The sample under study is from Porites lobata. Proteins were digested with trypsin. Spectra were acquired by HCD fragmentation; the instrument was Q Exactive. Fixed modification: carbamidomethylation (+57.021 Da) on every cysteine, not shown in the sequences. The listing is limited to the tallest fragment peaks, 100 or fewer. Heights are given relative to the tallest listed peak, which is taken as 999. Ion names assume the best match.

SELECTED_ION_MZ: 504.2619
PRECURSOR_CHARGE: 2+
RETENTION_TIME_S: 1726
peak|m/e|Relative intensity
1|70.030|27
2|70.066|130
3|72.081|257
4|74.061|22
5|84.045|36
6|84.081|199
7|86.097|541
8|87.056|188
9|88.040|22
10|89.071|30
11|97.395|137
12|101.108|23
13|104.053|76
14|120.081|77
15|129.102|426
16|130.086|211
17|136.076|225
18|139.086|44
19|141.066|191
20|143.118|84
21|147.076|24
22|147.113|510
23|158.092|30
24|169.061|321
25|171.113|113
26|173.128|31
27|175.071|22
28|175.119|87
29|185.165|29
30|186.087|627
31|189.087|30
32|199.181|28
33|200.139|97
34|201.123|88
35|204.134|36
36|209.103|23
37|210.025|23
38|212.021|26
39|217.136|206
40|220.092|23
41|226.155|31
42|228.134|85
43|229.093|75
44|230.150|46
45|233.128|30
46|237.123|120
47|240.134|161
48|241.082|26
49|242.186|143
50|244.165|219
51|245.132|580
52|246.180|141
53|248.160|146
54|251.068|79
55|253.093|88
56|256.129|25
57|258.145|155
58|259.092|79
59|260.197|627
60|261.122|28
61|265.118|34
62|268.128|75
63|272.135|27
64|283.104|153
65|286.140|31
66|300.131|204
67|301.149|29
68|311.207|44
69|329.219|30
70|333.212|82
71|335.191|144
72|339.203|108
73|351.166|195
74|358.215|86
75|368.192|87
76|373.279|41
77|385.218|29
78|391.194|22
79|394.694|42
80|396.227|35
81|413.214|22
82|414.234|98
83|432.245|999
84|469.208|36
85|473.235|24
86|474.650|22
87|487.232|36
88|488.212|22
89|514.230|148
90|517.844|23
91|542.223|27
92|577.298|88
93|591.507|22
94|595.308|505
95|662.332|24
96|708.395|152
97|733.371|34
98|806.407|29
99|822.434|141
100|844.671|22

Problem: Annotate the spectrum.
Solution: imm P = 70.066, imm T = 74.061, imm K-NH3 = 84.081, imm L/I = 86.097, imm N = 87.056, imm K = 101.108, y1-H2O = 129.102, y1-NH3 = 130.086, imm Y = 136.076, y1 = 147.113, a2 = 158.092, b2-NH3 = 169.061, b2 = 186.087, int ST = 189.087, int NL-CO = 200.139, int NL = 228.134, int NN = 229.093, y2-H2O = 230.150, int YP-CO = 233.128, y2 = 248.160, int YP = 261.122, int PST-H2O = 268.128, a3 = 272.135, b3-NH3 = 283.104, int PST = 286.140, b3 = 300.131, y3 = 335.191, a4 = 385.218, int NLY = 391.194, b4 = 413.214, y4-H2O = 414.234, y4 = 432.245, y5-H2O = 577.298, y5 = 595.308, y6 = 708.395, y7 = 822.434

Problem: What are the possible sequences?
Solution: ANNLYPSTK (very strong)